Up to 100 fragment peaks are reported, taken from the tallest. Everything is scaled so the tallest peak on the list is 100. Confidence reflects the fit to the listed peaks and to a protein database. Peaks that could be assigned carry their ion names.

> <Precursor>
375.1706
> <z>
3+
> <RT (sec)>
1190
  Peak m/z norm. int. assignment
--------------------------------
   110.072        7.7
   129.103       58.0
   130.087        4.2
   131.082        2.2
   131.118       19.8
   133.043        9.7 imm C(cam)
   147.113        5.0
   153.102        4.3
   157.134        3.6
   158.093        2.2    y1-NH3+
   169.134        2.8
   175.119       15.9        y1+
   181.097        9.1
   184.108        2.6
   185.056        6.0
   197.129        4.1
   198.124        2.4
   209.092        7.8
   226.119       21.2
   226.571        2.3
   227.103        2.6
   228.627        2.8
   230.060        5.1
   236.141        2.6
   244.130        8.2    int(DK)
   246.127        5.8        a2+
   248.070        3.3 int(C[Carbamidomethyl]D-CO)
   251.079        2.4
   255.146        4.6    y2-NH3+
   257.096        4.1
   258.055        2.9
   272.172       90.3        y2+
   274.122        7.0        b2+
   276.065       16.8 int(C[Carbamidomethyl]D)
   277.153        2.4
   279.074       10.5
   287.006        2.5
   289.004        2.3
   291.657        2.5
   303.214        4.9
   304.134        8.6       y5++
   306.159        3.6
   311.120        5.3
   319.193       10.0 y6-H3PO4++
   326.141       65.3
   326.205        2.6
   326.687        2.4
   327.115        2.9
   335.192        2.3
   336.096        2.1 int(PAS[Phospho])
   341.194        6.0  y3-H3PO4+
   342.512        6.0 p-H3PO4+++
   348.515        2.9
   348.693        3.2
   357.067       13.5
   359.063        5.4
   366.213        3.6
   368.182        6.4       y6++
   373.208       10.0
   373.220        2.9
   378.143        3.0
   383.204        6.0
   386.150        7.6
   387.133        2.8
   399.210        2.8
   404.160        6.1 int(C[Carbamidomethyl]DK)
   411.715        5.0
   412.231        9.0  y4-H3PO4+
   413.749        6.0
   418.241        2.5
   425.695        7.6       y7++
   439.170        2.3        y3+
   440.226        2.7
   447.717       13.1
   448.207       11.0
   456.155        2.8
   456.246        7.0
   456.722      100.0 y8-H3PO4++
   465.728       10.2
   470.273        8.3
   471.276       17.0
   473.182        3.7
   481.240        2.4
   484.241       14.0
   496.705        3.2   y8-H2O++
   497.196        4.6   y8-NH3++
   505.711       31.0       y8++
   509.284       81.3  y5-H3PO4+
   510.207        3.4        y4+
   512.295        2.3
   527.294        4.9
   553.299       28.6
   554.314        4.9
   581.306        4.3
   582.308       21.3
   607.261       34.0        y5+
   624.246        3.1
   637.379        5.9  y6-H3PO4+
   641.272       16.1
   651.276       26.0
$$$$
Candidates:
- LC[Carbamidomethyl]DKPAS[Phospho]PR: 99%
PTMs: carbamidomethylation on C2 and phosphorylation on S7
Elemental formula: C43H75N14O17PS
Monoisotopic mass: 1122.4893 Da
Precursor mass error: +0.6 ppm
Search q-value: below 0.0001
Source protein: Disks large homolog 2 (DLG2, Q15700)
Protein's organism: Homo sapiens

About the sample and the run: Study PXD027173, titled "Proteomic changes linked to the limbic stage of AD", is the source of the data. Sample from Homo sapiens. Sample conditions: material: brain tissue, entorhinal cortex; clinical group: Alzheimer's disease (Braak stage III-IV); extract: Fe(III)-IMAC phosphopeptide enrichment. Digested with trypsin. The fragmentation method was HCD, and the measurements were made on Q Exactive HF.